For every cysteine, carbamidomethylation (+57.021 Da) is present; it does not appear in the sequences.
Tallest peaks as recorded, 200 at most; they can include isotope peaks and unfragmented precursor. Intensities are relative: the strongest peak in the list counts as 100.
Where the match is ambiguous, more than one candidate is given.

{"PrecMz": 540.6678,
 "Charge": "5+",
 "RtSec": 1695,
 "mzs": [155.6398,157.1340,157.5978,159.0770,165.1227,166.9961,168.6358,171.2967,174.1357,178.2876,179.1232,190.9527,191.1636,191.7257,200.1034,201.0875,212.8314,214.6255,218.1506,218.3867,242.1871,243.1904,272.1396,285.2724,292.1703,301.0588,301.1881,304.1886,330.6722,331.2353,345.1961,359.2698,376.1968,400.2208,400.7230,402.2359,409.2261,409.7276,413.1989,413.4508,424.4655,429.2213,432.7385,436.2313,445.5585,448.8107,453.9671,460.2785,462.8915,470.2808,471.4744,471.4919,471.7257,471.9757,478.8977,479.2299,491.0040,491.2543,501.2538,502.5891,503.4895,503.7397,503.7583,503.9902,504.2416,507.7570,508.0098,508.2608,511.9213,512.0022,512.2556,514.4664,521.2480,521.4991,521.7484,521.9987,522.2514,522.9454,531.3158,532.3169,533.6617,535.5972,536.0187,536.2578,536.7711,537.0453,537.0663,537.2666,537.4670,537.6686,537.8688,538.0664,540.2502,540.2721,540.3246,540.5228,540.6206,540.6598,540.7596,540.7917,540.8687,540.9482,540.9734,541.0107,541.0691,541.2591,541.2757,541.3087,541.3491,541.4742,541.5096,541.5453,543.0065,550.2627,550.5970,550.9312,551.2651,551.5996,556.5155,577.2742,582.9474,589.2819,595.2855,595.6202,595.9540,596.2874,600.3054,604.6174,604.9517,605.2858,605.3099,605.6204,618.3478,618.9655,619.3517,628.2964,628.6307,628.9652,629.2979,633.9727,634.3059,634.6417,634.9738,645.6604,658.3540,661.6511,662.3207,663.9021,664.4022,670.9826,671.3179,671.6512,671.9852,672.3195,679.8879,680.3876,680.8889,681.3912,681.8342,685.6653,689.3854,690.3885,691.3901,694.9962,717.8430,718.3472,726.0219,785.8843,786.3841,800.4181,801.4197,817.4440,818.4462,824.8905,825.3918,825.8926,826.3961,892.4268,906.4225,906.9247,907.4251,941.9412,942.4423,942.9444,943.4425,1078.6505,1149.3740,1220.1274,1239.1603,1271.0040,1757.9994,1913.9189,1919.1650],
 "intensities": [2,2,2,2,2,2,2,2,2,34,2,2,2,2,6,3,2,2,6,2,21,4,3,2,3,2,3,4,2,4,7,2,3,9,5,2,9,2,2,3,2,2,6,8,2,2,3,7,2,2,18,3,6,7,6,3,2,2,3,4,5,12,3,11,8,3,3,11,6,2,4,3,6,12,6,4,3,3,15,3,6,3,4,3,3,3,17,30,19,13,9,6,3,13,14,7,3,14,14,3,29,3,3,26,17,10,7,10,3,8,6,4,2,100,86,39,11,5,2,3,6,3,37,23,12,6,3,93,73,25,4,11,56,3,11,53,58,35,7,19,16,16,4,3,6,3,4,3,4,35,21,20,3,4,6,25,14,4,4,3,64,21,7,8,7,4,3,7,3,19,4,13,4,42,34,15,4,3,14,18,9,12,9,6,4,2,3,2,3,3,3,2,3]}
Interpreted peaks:
| m/z | ion |
|---|---|
| 218.1506 | y2 |
| 331.2353 | y3 |
| 460.2785 | y4 |
| 531.3158 | y5 |
| 618.3478 | y6 |
| 689.3854 | y7 |
| 345.1961 | y7(2+) |
| 817.4440 | y8 |
| 409.2261 | y8(2+) |
| 376.1968 | b6(2+) |
| 432.7385 | b7(2+) |
| 717.8430 | b13(2+) |
| 478.8977 | b13(3+) |
| 511.9213 | b14(3+) |
| 824.8905 | b15(2+) |
| 550.2627 | b15(3+) |
| 906.4225 | b16(2+) |
| 604.6174 | b16(3+) |
| 941.9412 | b17(2+) |
| 628.2964 | b17(3+) |
| 670.9826 | b18(3+) |
| 800.4181 | y8-NH3 |
| 400.2208 | y8-H2O(2+) |
| 436.2313 | y9-NH3(2+) |
| 681.8342 | y13-H2O(2+) |
| 537.0663 | parent-H2O(5+) |
| 537.2666 | parent-NH3(5+) |
| 159.0770 | internal AS |
| 200.1034 | internal AQ |
| 201.0875 | internal AE |
| 400.7230 | y8-H2O(2+) isotope |
| 409.7276 | y8(2+) isotope |
| 479.2299 | b13(3+) isotope |
| 512.2556 | b14(3+) isotope |
| 532.3169 | y5 isotope |
| 537.4670 | parent-NH3(5+) isotope |
| 537.6686 | parent-NH3(5+) 2nd isotope |
| 537.8688 | parent-NH3(5+) 3rd isotope |
| 550.5970 | b15(3+) isotope |
| 550.9312 | b15(3+) 2nd isotope |
| 551.2651 | b15(3+) 3rd isotope |
| 604.9517 | b16(3+) isotope |
| 605.2858 | b16(3+) 2nd isotope |
| 605.6204 | b16(3+) 3rd isotope |
| 619.3517 | y6 isotope |
| 628.6307 | b17(3+) isotope |
| 628.9652 | b17(3+) 2nd isotope |
| 629.2979 | b17(3+) 3rd isotope |
| 671.3179 | b18(3+) isotope |
| 671.6512 | b18(3+) 2nd isotope |
| 671.9852 | b18(3+) 3rd isotope |
| 690.3885 | y7 isotope |
| 691.3901 | y7 2nd isotope |
| 718.3472 | b13(2+) isotope |
| 801.4197 | y8-NH3 isotope |
| 818.4462 | y8 isotope |
| 825.3918 | b15(2+) isotope |
| 825.8926 | b15(2+) 2nd isotope |
| 826.3961 | b15(2+) 3rd isotope |
| 906.9247 | b16(2+) isotope |
| 907.4251 | b16(2+) 2nd isotope |
| 942.4423 | b17(2+) isotope |
| 942.9444 | b17(2+) 2nd isotope |
| 943.4425 | b17(2+) 3rd isotope |
Best match: RKAEEHISSSHGDVDYAQASAELAK - 0.99
Formula: C113H179N35O42
Intensity explained: 61%
Cleavages seen: 13 of 24
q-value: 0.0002
Source protein: ATP synthase epsilon chain (atpC, P58646)
Location: 100-124
Species: Escherichia coli
Stretches of unproven order: R1-H6, S8-D13, A24-K25

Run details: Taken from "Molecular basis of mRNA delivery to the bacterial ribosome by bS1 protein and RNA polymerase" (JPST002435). Sample from Escherichia coli. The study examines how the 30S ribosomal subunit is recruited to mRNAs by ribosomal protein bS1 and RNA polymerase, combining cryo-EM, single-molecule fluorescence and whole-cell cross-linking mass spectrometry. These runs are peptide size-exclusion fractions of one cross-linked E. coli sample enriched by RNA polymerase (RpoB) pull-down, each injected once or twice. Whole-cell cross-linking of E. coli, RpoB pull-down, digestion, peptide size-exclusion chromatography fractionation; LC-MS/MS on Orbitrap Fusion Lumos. Sample details: fraction: peptide SEC fraction 9. For digestion, trypsin was used. The measurements used Orbitrap Fusion Lumos as the mass spectrometer and HCD for fragmentation.